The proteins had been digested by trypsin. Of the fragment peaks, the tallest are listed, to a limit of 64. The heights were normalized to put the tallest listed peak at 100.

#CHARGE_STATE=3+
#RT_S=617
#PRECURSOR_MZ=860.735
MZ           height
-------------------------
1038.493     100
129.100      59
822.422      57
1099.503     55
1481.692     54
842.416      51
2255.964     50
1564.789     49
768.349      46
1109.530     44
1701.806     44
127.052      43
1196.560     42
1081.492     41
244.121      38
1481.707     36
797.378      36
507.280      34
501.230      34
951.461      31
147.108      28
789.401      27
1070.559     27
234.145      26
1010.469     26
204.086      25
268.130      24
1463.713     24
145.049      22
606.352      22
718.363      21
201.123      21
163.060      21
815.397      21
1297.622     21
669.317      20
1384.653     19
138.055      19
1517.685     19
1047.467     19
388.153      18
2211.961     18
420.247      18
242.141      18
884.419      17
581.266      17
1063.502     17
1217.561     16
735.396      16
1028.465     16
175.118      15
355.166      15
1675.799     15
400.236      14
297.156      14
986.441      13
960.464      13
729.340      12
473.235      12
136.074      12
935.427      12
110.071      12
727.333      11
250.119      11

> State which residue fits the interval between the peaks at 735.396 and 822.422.
The peaks are 87.026 apart, matching serine (S) with residue mass 87.032.

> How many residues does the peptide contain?
Length: 27 residues.

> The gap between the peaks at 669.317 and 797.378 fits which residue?
A residue mass of 128.059, that of glutamine (Q), matches the observed gap of 128.061.

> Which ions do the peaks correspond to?
1038.493,y10
822.422,y8
1099.503,b12
1481.692,y15
768.349,y16-NH3^2
1109.530,y11
1196.560,b13
1081.492,b12-H2O
797.378,b8
507.280,y5
501.230,b5
951.461,y9
234.145,y2
1010.469,b11-H2O
1463.713,y15-H2O
606.352,y6
718.363,y7-NH3
201.123,b2
1297.622,y13
669.317,b7
1384.653,b15
420.247,y4
884.419,b9
581.266,b6-NH3
735.396,y7
1028.465,b11
355.166,b4-H2O
297.156,internal-QPA
473.235,a5

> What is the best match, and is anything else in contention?
ISGDQPAQSGSAPSTSASESEVSSVSK
Assignment confidence: firm, 99%

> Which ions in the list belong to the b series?
b2, b5, b7, b8, b9, b11, b12, b13 and b15.

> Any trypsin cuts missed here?
Missed cleavages: none.

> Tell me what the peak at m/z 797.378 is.
m/z: 797.378 | Ion: b8 | Description: the first 8 residues (ISGDQPAQ), charge 1+